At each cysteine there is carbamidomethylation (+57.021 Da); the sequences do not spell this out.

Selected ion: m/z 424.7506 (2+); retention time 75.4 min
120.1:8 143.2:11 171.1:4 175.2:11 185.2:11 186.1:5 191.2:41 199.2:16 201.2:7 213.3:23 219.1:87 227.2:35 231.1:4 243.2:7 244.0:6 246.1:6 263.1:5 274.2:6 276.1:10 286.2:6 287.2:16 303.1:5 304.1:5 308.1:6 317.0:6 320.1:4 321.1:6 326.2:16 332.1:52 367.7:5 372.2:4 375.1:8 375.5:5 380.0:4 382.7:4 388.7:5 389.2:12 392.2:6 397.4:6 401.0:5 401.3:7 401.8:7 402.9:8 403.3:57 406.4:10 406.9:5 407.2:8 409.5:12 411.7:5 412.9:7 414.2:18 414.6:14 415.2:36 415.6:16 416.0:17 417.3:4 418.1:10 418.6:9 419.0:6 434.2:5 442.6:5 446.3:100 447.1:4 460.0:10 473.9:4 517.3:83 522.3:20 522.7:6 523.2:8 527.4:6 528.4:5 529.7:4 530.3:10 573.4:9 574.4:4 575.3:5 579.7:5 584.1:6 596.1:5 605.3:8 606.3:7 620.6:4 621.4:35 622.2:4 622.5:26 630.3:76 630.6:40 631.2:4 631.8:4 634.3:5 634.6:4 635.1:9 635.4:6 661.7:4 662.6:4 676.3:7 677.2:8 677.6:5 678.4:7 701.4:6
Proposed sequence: FALAGLTR
Certainty: firm, 99%
Molecular formula: C39H65N11O10
Calculated mass: 847.4916 Da
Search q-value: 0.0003
Protein's organism: Prymnesium parvum
Precursor neutral mass: 847.487 Da
Explained peaks: 175.2 is y1 | 191.2 is a2 | 219.1 is b2 | 276.1 is y2 | 332.1 is b3 | 389.2 is y3 | 403.3 is b4 | 415.6 is precursor-H2O++ | 446.3 is y4 | 517.3 is y5 | 573.4 is b6 | 574.4 is b6 isotope | 630.3 is y6 | 701.4 is y7

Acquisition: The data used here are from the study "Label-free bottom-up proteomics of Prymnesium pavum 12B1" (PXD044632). The specimen is from Prymnesium parvum. Experimental condition: strain: 12B1; material: lyophilized cell pellet; extract: tryptic peptides (urea/SDS lysate). Digestion of the proteins employed trypsin. The fragmentation method was CID, and the measurements were made on Orbitrap Fusion. Fragments were measured at unit resolution, so match them within 0.5 m/z.